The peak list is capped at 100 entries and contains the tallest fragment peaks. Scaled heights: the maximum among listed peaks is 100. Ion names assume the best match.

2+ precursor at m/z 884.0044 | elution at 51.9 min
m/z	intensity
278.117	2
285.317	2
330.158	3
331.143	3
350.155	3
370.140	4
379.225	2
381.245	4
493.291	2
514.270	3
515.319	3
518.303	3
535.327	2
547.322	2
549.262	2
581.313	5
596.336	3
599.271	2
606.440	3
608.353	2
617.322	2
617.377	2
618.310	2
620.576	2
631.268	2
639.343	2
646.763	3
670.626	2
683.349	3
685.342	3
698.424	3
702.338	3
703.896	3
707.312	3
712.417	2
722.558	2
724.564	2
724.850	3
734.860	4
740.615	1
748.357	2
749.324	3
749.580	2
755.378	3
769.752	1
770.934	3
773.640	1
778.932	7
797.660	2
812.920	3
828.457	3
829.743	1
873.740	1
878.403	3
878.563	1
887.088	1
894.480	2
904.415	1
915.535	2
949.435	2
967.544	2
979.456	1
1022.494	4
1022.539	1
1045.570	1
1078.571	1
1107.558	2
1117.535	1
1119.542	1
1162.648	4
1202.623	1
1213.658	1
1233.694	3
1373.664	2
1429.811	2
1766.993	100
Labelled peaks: y4 (518.30) | b5 (535.33) | y5 (617.38) | y14++ (778.93) | y7 (894.48) | precursor (1766.99)
Possible peptides:
- LPQPVAPVANYVPFVR, probability 50%
Neutral mass: 1765.994 Da

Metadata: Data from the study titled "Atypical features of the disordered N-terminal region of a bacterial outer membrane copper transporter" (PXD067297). Material from Caulobacter vibrioides NA1000 was analysed. Conditions of this sample: strain: NA1000; medium: PYE. The digestion used trypsin. Acquisition instrument: timsTOF Pro.